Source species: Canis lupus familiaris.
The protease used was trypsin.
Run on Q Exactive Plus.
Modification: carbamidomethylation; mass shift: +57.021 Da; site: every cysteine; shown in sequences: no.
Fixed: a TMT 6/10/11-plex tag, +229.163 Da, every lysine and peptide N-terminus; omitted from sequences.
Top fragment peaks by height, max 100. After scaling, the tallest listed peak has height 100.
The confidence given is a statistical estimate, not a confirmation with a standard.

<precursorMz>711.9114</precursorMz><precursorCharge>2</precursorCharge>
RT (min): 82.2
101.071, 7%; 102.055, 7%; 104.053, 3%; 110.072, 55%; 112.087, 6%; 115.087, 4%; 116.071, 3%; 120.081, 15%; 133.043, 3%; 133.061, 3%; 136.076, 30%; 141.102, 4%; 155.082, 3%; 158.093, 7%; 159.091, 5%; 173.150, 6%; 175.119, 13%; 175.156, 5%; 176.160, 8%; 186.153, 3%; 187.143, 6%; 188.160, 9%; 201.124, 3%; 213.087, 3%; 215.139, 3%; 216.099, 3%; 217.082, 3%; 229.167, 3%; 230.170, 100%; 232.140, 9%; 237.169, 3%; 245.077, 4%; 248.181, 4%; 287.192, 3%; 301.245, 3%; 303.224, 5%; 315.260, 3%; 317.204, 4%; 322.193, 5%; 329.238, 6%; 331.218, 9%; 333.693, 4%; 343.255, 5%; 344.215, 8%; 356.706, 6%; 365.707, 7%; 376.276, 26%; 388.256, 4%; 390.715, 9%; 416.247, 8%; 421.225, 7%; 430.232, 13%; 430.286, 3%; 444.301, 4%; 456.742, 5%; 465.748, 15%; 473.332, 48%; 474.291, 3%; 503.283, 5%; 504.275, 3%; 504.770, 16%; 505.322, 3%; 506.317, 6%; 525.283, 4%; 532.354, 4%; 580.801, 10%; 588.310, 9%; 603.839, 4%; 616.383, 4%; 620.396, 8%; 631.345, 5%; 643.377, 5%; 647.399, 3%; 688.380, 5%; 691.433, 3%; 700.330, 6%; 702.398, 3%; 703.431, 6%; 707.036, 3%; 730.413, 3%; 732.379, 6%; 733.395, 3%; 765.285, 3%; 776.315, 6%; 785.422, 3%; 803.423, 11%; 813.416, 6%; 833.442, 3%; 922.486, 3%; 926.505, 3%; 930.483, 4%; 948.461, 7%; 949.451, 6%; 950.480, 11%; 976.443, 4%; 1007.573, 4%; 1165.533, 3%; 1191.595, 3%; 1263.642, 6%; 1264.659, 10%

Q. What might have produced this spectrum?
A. WSQTAFPK
Certainty: 99%

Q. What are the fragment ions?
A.
101.071  imm(Q)
120.081  imm(F)
159.091  imm(W)
230.170  tag ion
376.276  y1
388.256  a1
416.247  b1
473.332  y2
503.283  b2
620.396  y3
631.345  b3
691.433  y4
732.379  b4
785.422  b5-H2O
803.423  b5
950.480  b6
1007.573  y7

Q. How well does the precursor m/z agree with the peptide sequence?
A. By calculation the m/z is 711.9109, which means an error of +0.7 ppm.